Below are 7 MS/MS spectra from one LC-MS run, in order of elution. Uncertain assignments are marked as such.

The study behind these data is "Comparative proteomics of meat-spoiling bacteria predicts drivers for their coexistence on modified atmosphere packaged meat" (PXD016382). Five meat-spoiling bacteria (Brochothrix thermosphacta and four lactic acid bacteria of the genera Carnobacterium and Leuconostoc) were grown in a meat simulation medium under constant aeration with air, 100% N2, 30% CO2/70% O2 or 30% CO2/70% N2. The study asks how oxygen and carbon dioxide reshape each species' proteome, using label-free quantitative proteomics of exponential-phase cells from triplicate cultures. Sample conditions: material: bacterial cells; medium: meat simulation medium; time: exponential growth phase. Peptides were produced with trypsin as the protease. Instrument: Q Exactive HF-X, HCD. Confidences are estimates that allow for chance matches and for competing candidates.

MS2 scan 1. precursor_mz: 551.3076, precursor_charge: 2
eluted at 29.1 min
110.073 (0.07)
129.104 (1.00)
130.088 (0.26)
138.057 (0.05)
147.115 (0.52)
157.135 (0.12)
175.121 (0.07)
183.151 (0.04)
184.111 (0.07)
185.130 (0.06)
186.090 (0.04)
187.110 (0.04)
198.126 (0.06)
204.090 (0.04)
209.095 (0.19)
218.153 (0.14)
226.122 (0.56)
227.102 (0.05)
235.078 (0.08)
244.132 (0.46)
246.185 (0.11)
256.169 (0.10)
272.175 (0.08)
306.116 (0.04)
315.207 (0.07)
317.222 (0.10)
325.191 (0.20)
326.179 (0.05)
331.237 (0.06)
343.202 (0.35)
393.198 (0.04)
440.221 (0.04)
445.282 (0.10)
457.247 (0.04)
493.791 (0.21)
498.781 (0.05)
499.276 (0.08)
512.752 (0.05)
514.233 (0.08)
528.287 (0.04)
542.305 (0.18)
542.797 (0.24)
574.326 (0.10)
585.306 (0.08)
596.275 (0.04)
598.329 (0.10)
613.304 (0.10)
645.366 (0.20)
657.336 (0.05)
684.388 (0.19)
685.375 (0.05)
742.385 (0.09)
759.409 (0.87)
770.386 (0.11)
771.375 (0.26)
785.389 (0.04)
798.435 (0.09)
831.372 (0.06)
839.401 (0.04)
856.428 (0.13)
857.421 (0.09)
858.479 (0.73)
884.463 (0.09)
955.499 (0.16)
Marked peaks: y1 +K = 147.115, y2 +V = 246.185, y3 +A = 317.222, y4 +Q = 445.282, y5 +E = 574.326, y6 +A = 645.366, y7 +N = 759.409, y8 +V = 858.479, y9^2 +K = 493.791, b2 +DK = 244.132, b3 +V = 343.202, b4 +N = 457.247, b5 +A = 528.287, b7 +EQ = 785.389, b7^2 = 393.198, b8 +A = 856.428, b9 +V = 955.499, y1-H2O = 129.104, y1-NH3 = 130.088, y7-NH3 = 742.385, b2-H2O = 226.122, b2-NH3 = 227.102, b3-H2O = 325.191, b3-NH3 = 326.179, b4-NH3 = 440.221, b8-NH3 = 839.401, a3 = 315.207, parent-H2O^2 = 542.305, parent-NH3^2 = 542.797, NA internal = 186.090
Call: DKVNAEQAVK (0.99)
Error: +16.4 ppm
Intensity explained: 71%

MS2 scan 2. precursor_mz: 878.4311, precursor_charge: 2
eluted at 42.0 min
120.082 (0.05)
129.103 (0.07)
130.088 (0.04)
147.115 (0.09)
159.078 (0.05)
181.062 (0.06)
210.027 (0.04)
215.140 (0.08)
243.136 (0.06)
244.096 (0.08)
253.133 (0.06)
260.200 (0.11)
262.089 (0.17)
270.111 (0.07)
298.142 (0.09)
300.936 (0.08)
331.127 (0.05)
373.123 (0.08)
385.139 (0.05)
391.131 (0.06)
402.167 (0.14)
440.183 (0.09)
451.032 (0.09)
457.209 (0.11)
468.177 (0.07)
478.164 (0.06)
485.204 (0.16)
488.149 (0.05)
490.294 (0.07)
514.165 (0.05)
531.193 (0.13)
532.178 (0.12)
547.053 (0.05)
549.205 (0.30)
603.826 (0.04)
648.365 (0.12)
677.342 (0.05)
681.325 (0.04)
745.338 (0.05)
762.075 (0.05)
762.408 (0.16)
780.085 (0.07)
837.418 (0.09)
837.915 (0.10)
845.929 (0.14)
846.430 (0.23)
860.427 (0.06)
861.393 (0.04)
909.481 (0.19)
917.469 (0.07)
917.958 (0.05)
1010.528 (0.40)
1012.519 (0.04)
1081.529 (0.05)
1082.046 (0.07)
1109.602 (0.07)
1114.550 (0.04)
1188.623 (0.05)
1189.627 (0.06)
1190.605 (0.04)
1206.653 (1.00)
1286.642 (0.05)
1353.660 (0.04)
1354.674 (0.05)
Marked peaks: y1 +K = 147.115, y2 +L = 260.200, y4 +TE = 490.294, y6 +GT = 648.365, y7 +N = 762.408, y8 +F = 909.481, y9 +T = 1010.528, y10 +V = 1109.602, y11 +P = 1206.653, y11^2 = 603.826, y12^2 +M[+15.9949] = 677.342, b2 +AS = 159.078, b4 +EN = 402.167, b5 +M[+15.9949] = 549.205, y1-H2O = 129.103, y1-NH3 = 130.088, y11-NH3 = 1189.627, b3-H2O = 270.111, b4-NH3 = 385.139, b5-CH4SO = 485.204, b5-H2O = 531.193, b5-NH3 = 532.178, b7-CH4SO = 681.325, parent-CH4SO^2 = 845.929, EL-CO internal = 215.140, EL internal = 243.136, EN internal = 244.096, NM[+15.9949] internal = 262.089, SEN internal = 331.127, ENM[+15.9949]-H2O internal = 373.123, ENM[+15.9949] internal = 391.131, SENM[+15.9949] internal = 478.164, F immonium = 120.082, parent-CH4SO^2 iso1 = 846.430
Call: ASENM[+15.9949]PVTFNGTTELK isolated at M+1 (0.99)
Intensity explained: 71%

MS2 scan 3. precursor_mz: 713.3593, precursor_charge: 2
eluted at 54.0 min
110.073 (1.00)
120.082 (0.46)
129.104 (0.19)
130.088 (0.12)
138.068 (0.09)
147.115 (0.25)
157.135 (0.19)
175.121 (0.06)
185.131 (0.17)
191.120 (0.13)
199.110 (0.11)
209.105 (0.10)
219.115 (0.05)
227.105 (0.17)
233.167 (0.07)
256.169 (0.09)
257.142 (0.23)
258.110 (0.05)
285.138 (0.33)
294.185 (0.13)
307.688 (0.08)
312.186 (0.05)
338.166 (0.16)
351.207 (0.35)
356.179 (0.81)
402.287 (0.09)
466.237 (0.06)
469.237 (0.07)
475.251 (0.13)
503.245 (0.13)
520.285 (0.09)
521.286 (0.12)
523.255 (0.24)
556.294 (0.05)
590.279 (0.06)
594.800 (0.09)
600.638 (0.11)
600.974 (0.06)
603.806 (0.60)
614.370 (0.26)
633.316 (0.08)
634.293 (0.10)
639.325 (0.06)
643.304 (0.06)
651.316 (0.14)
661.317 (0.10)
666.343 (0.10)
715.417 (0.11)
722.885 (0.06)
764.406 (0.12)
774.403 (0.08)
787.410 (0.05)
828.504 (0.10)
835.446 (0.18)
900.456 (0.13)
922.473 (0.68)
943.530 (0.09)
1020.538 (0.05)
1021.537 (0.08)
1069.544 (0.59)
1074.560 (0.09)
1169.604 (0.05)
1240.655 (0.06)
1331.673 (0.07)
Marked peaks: y1 +K = 147.115, y6 = 651.316, y7 +I = 764.406, y8 +A = 835.446, b5 = 590.279, b6 +A = 661.317, b7 +I = 774.403, y1-H2O = 129.104, y1-NH3 = 130.088, y6-H2O = 633.316, y6-NH3 = 634.293, b6-H2O = 643.304, F immonium = 120.082
Call: YLDPTAINFGGEK isolated at M+1 (0.40); alternatively something unlisted (0.60)

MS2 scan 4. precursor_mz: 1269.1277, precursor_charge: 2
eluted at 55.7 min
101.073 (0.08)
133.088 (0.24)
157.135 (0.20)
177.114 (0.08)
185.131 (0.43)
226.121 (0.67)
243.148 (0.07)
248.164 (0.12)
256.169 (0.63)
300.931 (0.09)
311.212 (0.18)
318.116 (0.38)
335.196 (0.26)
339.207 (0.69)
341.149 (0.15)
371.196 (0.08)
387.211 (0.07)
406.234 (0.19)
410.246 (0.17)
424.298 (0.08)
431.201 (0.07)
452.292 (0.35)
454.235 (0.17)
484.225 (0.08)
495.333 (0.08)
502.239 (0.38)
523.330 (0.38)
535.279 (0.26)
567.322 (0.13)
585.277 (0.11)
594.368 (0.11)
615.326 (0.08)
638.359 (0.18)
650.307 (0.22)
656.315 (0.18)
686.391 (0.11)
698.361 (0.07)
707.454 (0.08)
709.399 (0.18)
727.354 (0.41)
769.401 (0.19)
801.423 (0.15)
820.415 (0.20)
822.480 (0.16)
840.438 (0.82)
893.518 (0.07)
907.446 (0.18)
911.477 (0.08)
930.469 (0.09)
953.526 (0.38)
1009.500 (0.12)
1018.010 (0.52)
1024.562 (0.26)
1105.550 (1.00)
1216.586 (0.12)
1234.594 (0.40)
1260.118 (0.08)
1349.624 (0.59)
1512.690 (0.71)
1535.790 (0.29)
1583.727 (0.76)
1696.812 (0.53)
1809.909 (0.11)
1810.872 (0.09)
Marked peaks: y2 +TK = 248.164, y3 +S = 335.196, y4 +A = 406.234, y5 +E = 535.279, y6 +D = 650.307, y8 +GL = 820.415, y9 +S = 907.446, y11 +PT = 1105.550, y12 +E = 1234.594, y13 +D = 1349.624, y14 +Y = 1512.690, y15 +A = 1583.727, y16 +L = 1696.812, y17 +I = 1809.909, y19^2 +PQ = 1018.010, b2 +AL = 185.131, b3 +A = 256.169, b4 +M = 387.211, b5 +D = 502.239, b7 +PQ = 727.354, b8 +I = 840.438, b9 +L = 953.526, b10 +A = 1024.562, y12-H2O = 1216.586, y19-NH3^2 = 1009.500, b5-H2O = 484.225, a2 = 157.135, parent-NH3^2 = 1260.118, PQ internal = 226.121, AMD internal = 318.116, PQI internal = 339.207, DPQ internal = 341.149, LAMD internal = 431.201, PQIL internal = 452.292, DPQI internal = 454.235, PQILA internal = 523.330, PQILAY internal = 686.391, Q immonium = 101.073
Call: ALAMDPQILAYDEPTSGLDEASTK isolated at M+1 (0.99)
Intensity explained: 80%

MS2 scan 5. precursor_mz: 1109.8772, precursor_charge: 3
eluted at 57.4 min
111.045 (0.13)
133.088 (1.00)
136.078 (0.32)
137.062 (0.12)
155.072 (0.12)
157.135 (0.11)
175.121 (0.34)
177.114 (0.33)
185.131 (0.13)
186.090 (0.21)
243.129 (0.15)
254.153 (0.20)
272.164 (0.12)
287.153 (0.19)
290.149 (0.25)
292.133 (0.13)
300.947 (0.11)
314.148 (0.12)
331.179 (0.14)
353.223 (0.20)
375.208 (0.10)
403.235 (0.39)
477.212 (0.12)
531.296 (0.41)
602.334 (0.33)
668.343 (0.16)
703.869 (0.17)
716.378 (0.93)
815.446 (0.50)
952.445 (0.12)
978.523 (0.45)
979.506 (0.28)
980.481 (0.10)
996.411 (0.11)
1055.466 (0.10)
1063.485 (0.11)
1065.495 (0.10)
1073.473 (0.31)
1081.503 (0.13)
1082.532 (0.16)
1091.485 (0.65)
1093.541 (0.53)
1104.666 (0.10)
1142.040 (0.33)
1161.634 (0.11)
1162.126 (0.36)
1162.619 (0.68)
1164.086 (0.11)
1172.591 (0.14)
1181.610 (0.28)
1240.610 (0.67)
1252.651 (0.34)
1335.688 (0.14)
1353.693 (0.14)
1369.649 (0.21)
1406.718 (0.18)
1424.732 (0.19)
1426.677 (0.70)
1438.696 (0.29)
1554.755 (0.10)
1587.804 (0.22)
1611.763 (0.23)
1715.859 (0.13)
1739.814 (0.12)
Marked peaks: y1 +R = 175.121, y2 +D = 290.149, y3 +L = 403.235, y4 +Q = 531.296, y5 +A = 602.334, y6 +N = 716.378, y7 +V = 815.446, y9 +DY = 1093.541, y10 +F = 1240.610, y11 +E = 1369.649, y12 +G = 1426.677, y14 +GQ = 1611.763, y16 +GA = 1739.814, b2 +AL = 185.131, b3 +S = 272.164, b10 = 1082.532, b11 +V = 1181.610, b12 +A = 1252.651, b13 +T = 1353.693, b14 +A = 1424.732, b15 +Y = 1587.804, b17 +GA = 1715.859, b3-H2O = 254.153, b4-H2O = 353.223, b13-H2O = 1335.688, b13-H2O^2 = 668.343, b14-H2O = 1406.718, b14-H2O^2 = 703.869, a2 = 157.135, GQ internal = 186.090, AYG internal = 292.133, NAQ internal = 314.148, Y immonium = 136.078
Call: ALSVWATEHSVATAYGAGQGEFDYVNAQLDR isolated at M+1 (0.99)
Intensity explained: 56%

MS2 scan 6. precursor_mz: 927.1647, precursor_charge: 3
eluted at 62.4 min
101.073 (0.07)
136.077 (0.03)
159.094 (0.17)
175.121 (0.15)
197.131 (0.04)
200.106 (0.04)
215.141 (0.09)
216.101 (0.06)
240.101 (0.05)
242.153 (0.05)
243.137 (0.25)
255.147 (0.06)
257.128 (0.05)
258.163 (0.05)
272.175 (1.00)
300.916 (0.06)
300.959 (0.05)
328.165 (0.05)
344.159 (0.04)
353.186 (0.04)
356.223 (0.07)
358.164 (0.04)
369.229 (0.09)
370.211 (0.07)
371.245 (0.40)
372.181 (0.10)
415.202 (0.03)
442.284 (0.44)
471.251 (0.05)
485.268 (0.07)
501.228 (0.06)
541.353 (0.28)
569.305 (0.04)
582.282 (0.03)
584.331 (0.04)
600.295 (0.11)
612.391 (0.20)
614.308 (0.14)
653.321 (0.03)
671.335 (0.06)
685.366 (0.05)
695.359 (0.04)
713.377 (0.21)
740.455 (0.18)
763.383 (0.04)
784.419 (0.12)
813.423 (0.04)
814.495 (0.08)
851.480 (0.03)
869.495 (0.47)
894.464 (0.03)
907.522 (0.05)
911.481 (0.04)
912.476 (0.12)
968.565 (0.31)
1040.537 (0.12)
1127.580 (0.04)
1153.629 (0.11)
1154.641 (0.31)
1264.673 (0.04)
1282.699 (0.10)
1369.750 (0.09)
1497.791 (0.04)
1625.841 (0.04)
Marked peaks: y1 +R = 175.121, y2 +P = 272.175, y3 +V = 371.245, y4 +A = 442.284, y5 +V = 541.353, y6 +A = 612.391, y7 +Q = 740.455, y8 +E = 869.495, y9 +V = 968.565, y10 +W = 1154.641, y11 +Q = 1282.699, y12 +S = 1369.750, y12^2 = 685.366, y13 +Q = 1497.791, y14 +Q = 1625.841, y14^2 = 813.423, b2 +IE = 243.137, b3 +L = 356.223, b4 +E = 485.268, b5 +E = 614.308, b6 +V = 713.377, b7 +A = 784.419, b8 +Q = 912.476, b9 +Q = 1040.537, b10 +L = 1153.629, y2-NH3 = 255.147, y8-H2O = 851.480, y10-NH3^2 = 569.305, b6-H2O = 695.359, b8-H2O = 894.464, b11-NH3 = 1264.673, a2 = 215.141, VP internal = 197.131, AQ internal = 200.106, QS internal = 216.101, QL internal = 242.153, QQ internal = 257.128, AQQ internal = 328.165, QQS internal = 344.159, EEV internal = 358.164, QQL internal = 370.211, ELE internal = 372.181, WVE internal = 415.202, LEEV internal = 471.251, ELEE internal = 501.228, Q immonium = 101.073, W immonium = 159.094
Call: IELEEVAQQLQQSQWVEQAVAVPR isolated at M+1 (0.98)
Intensity explained: 88%

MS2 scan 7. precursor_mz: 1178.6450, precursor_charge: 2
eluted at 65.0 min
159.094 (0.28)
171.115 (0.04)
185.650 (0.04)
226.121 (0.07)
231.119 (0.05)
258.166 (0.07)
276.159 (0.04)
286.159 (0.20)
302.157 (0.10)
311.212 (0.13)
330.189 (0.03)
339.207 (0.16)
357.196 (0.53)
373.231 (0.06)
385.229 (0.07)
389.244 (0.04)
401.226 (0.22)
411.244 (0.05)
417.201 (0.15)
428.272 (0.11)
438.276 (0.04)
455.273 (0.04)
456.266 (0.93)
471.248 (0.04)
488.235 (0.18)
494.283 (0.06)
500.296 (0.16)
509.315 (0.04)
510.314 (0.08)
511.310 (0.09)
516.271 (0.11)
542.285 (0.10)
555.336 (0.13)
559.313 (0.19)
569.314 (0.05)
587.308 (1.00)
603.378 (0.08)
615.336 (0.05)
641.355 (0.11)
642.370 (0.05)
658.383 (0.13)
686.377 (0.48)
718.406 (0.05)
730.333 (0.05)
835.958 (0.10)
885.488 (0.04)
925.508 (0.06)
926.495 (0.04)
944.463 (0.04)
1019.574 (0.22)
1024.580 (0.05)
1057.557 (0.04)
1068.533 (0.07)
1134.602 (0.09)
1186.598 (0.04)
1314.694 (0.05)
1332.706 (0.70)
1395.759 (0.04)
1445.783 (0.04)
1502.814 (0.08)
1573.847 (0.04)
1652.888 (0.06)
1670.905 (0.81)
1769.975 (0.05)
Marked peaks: y2 +EK = 276.159, y3 +I = 389.244, y5 +TL = 603.378, y6 +D = 718.406, y9 +STI = 1019.574, y10 +N[+0.9840] = 1134.602, y12 +PT = 1332.706, y13 +I = 1445.783, y14 +G = 1502.814, y15 +A = 1573.847, y16 +P = 1670.905, y16^2 = 835.958, y17 +V = 1769.975, y17^2 = 885.488, b2 +AV = 171.115, b3 +W = 357.196, b4 +V = 456.266, b5 +M = 587.308, b6 +V = 686.377, b10 = 1024.580, y12-H2O = 1314.694, y16-H2O = 1652.888, a4 = 428.272, a5 = 559.313, a6 = 658.383, PAG internal = 226.121, VM internal = 231.119, VW internal = 286.159, VMV internal = 330.189, PAGI internal = 339.207, VWV internal = 385.229, WVM internal = 417.201, VWVM internal = 516.271, W immonium = 159.094
Call: AVWVMVPAGIPTN[+0.9840]STIDTLIEK (0.99)
Error: +15.2 ppm
Intensity explained: 76%